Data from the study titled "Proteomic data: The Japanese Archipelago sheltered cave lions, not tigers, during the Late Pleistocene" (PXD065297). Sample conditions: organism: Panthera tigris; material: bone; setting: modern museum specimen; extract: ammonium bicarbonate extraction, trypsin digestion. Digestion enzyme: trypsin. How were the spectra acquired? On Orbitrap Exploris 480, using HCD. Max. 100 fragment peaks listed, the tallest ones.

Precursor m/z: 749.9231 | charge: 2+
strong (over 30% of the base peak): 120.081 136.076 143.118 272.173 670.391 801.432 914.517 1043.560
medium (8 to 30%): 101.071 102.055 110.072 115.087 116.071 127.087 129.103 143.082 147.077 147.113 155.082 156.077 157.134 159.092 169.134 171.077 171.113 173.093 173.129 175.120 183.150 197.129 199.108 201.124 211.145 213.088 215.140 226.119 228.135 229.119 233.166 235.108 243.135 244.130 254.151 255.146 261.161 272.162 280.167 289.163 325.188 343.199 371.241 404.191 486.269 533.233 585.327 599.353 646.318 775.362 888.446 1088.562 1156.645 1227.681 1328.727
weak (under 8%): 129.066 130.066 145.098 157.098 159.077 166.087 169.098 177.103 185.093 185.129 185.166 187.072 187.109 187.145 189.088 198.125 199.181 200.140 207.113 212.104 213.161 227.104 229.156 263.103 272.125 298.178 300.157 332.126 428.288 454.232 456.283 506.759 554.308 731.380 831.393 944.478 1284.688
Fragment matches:
175.120	y1
272.173	y2
371.241	y3
486.269	y4
599.353	y5
670.391	y6
801.432	y7
914.517	y8
1043.560	y9
1156.645	y10
1328.727	y12
171.113	b2
272.162	b3
343.199	b4
456.283	b5
585.327	b6
1227.681	b12
255.146	y2-NH3
254.151	b3-H2O
325.188	b4-H2O
143.118	a2
428.288	a5
300.157	internal-AID
102.055	immonium E
Best candidate: GITALELMAIDVPR - 99%
Molecular formula: C66H115N17O20S
Theoretical neutral mass: 1497.8225 Da
Precursor mass error: +6.1 ppm
Matched intensity: 38%
Neutral mass: 1497.832 Da